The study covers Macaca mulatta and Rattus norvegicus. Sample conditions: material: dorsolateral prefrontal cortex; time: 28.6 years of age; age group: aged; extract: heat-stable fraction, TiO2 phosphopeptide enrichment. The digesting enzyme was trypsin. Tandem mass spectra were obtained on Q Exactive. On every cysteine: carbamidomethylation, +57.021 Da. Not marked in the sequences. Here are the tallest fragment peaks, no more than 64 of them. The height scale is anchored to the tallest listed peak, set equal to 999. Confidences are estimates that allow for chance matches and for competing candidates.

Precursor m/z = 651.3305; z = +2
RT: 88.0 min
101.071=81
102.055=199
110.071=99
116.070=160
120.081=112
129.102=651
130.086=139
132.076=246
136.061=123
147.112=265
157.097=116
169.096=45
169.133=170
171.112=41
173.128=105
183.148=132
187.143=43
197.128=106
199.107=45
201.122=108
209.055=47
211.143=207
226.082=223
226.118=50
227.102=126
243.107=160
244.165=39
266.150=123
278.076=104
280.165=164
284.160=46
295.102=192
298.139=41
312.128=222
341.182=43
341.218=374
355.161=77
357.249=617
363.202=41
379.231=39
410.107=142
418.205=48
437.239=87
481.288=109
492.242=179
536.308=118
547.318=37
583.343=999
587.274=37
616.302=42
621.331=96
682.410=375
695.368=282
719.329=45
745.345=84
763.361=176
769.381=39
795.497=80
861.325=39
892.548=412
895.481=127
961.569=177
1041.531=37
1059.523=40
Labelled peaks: immonium Q (101.07), immonium E (102.06), y1-18 (129.10), y1-17 (130.09), y1 (147.11), VP-28 internal (169.13), PI-28 internal (183.15), VP internal (197.13), PE-28 internal (199.11), PI internal (211.14), b2-17 (226.08), PE internal (227.10), b2 (243.11), b3-98 (312.13), y3 (357.25), b3 (410.11), PEPL internal (437.24), y9-98^2 (481.29), PIVPE internal (536.31), y5 (583.34), b6-98 (621.33), y6 (682.41), y7 (795.50), y8 (892.55), y9-98 (961.57), y9-18 (1041.53)
Call: NQS(ph)PIVPEPLK
Est. probability: 0.99
Not ruled out: nothing close
Chemical formula: C55H93N14O20P
Monoisotopic mass: 1300.6428 Da
Mass error: +2.8 ppm
Matched intensity: 61%
Bond coverage: 7 of 10
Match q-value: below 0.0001
Observed mass: 1300.646 Da
Residues the ladder does not order: N1-Q2, P7-E8, P9-L10